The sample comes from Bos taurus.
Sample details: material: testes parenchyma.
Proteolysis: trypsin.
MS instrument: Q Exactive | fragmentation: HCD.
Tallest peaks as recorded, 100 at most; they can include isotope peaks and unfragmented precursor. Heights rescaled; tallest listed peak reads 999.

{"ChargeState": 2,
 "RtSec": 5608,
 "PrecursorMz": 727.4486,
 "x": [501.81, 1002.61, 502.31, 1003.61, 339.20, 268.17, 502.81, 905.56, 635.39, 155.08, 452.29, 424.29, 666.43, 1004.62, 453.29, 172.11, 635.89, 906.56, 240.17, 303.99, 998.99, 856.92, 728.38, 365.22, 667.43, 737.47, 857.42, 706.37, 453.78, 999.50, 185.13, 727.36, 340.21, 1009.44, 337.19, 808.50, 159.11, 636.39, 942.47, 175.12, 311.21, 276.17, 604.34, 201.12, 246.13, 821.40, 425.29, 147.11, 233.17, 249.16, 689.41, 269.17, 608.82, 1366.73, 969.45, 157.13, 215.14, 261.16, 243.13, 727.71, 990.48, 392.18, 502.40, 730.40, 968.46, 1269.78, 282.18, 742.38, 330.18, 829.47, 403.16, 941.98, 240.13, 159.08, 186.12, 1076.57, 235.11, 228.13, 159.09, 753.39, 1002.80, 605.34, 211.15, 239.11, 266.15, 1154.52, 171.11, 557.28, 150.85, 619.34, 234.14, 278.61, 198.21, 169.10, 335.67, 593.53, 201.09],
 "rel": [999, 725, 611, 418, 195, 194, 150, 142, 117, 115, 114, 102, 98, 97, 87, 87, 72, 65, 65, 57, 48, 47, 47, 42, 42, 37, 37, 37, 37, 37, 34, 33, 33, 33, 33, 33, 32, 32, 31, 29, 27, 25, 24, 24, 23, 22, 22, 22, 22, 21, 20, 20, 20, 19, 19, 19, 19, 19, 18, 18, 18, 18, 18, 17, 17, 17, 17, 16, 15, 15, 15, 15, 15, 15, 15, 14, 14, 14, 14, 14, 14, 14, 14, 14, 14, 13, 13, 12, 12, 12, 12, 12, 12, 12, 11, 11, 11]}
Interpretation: ALPGLPPAAPPLLAR - 99%
Molecular formula: C69H116N18O16
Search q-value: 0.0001
Measured neutral mass: 1452.883 Da
Marked peaks: 155.08 internal-PG, 157.13 a2, 169.10 internal-PA, 171.11 internal-GL, 175.12 y1, 185.13 b2, 211.15 internal-LP, 240.13 internal-PAA, 266.15 internal-PPA, 268.17 internal-LPG, 269.17 internal-LPG M+1, 282.18 b3, 311.21 a4, 337.19 internal-PPAA, 339.20 b4, 340.21 b4 M+1, 365.22 internal-PGLP, 424.29 a5, 425.29 a5 M+1, 452.29 b5, 501.81 y10^2, 502.31 y10^2 M+1, 502.81 y10^2 M+2, 635.39 y13^2, 635.89 y13^2 M+1, 636.39 y13^2 M+2, 666.43 y6, 667.43 y6 M+1, 737.47 y7, 808.50 y8, 905.56 y9, 906.56 y9 M+1, 1002.61 y10, 1003.61 y10 M+1, 1004.62 y10 M+2, 1269.78 y13